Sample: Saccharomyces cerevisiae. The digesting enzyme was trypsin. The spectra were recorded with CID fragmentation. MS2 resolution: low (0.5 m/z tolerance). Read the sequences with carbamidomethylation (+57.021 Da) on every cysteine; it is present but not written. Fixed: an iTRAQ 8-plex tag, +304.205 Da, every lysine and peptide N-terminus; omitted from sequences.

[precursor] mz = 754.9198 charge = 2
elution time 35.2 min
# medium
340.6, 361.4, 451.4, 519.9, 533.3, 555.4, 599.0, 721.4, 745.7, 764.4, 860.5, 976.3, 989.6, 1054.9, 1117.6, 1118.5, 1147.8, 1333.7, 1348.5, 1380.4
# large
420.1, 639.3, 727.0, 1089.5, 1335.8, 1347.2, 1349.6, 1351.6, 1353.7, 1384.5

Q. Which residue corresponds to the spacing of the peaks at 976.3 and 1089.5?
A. The spacing comes out at 113.2. That corresponds to leucine or isoleucine (L/I), residue mass 113.1.

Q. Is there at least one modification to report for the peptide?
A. No, nothing to report.

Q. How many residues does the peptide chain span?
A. Residue count: 10.

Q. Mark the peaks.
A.
m/z 519.9: y4
m/z 764.4: y6
m/z 976.3: y8
m/z 1089.5: y9
m/z 420.1: b1
m/z 533.3: b2
m/z 989.6: b6
m/z 745.7: prec-H2O++

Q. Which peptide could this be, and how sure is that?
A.
#1 DILVLMESER (prob. 0.99)